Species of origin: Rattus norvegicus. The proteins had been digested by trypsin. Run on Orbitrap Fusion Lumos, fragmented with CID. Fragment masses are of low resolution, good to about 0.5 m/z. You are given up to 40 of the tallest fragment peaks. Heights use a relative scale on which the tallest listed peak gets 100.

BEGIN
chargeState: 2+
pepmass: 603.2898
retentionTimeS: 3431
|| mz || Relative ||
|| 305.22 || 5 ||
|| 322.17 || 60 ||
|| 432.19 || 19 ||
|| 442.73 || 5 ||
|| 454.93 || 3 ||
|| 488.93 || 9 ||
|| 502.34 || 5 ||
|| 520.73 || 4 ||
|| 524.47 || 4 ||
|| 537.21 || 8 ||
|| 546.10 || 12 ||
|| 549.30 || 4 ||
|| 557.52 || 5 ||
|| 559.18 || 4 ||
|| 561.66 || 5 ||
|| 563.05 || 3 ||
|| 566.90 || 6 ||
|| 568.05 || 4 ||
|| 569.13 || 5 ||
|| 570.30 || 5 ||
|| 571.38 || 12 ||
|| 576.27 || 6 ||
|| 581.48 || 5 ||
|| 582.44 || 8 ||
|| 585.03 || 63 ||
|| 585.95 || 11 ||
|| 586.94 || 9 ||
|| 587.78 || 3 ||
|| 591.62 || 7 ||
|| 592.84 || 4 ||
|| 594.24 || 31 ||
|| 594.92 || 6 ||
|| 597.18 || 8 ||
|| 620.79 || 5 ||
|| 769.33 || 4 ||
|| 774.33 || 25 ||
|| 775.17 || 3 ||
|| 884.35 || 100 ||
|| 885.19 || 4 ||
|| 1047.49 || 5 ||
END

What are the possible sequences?
[TMT6plex]-SDHAEDFR
Conf.: 95%

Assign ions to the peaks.
y(2): 322.17
y(6): 774.33
b(2): 432.19
b(3): 569.13
b(5): 769.33
b(6): 884.35
y(2)-NH3: 305.22
y(4)-NH3: 549.30
prec-H2O++: 594.24
y(6) isotope: 775.17
b(6) isotope: 885.19

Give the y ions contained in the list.
y2 and y6.

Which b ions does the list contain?
b2, b3, b5 and b6.

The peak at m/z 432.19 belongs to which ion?
The peak at m/z 432.19 is the ion b(2), which here means the first 2 residues (SD), charge 1+.